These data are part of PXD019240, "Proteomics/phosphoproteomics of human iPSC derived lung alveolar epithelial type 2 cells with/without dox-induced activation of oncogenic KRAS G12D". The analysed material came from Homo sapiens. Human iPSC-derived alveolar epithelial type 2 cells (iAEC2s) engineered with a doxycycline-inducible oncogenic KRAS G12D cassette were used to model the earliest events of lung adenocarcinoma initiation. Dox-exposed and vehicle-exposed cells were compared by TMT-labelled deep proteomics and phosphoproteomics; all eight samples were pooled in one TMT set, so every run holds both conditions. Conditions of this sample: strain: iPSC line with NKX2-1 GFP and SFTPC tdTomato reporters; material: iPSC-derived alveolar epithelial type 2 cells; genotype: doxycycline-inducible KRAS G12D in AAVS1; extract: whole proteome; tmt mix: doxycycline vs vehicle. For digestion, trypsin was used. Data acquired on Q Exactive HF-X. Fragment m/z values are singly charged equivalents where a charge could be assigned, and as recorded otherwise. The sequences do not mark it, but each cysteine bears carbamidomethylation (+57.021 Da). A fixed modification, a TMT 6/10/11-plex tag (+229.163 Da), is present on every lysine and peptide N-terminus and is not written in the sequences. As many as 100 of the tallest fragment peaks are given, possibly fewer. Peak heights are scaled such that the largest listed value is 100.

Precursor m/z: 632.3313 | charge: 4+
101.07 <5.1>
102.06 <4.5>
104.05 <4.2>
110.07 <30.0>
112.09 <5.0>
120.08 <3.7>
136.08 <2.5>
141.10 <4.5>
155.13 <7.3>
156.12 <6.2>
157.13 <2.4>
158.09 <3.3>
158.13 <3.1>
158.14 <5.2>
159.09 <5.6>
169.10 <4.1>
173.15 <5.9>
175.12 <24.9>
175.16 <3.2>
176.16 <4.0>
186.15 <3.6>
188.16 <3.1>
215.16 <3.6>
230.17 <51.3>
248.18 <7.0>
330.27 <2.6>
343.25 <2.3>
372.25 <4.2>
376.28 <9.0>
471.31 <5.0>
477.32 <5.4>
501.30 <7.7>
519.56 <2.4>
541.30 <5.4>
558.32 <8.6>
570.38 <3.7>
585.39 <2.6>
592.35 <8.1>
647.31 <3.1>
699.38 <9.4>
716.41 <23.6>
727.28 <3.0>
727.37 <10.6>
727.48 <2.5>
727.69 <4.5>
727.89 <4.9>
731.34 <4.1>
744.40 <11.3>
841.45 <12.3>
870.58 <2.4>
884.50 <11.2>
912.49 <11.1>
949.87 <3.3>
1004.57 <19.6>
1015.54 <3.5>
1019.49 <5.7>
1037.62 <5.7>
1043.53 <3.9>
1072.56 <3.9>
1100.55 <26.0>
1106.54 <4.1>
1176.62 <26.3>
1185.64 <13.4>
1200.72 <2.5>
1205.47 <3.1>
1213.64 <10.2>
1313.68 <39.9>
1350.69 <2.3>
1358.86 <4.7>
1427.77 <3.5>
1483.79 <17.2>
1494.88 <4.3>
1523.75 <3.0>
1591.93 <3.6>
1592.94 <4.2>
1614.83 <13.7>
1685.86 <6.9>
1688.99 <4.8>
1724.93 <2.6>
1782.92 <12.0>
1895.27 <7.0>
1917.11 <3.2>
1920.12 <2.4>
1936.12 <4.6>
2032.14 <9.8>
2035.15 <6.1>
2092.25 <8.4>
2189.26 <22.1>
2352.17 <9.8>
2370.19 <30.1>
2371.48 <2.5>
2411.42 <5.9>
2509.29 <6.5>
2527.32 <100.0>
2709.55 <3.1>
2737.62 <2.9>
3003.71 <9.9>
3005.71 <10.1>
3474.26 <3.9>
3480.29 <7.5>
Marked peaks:
imm. Q	101.07
imm. E	102.06
imm. M	104.05
imm. H	110.07
imm. R-NH3	112.09
y1-NH3	158.09
imm. W	159.09
y1	175.12
intact tag	230.17
b2	501.30
b3-NH3	541.30
b3	558.32
y5	647.31
a4	716.41
b4-NH3	727.37
b4	744.40
b5	841.45
a6	884.50
b6	912.49
y6	1004.57
a7	1015.54
b7	1043.53
a8	1072.56
b8	1100.55
y8	1176.62
a9	1185.64
b9	1213.64
y9	1313.68
b10	1350.69
y11	1483.79
y12	1614.83
y13	1685.86
y14	1782.92
Candidate peptides:
1. RDGWPAMGIHGDKSQQER | confident
Mods: only the fixed ones | Monoisotopic mass: 2525.2963 Da | Precursor mass error: -0.1 ppm | Intensity explained: 49% | Cleavages seen: 12 of 17 | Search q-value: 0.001 | Taxon: Homo sapiens | Observed mass: 2525.296 Da | Residues the ladder does not order: R1-D2, G11-D12, S14-E17